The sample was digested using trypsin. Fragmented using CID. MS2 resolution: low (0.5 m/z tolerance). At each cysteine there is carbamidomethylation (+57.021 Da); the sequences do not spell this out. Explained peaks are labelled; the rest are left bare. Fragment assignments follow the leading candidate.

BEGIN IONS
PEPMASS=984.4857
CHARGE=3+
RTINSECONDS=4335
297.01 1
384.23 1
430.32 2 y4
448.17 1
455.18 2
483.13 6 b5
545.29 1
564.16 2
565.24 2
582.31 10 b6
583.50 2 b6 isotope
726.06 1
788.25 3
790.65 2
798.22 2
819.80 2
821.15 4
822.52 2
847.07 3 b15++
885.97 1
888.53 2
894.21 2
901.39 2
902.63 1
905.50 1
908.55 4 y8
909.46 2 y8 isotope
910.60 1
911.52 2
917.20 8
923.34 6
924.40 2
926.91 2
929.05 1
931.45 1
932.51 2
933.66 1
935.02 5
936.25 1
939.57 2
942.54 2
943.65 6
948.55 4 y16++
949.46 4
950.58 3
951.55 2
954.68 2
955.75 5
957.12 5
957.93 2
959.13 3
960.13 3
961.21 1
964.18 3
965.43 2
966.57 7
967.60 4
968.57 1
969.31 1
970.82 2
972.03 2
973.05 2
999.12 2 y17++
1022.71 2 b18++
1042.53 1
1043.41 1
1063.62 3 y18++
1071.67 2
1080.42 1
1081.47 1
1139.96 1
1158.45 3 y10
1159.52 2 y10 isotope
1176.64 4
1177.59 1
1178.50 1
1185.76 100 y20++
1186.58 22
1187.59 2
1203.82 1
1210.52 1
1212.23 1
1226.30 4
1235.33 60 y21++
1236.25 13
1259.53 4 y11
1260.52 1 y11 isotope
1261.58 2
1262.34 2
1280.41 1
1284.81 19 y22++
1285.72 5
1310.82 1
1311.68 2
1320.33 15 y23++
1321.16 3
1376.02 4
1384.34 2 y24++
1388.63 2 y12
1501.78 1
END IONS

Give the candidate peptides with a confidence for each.
SPQAVVPFETEQHLETSYSYLDVVGR
Estimated probability: 0.99

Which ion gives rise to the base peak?
m/z: 1185.76 | Ion: y20++ | Description: the last 20 residues (PFETEQHLETSYSYLDVVGR), charge 2+

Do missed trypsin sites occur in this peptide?
There are none.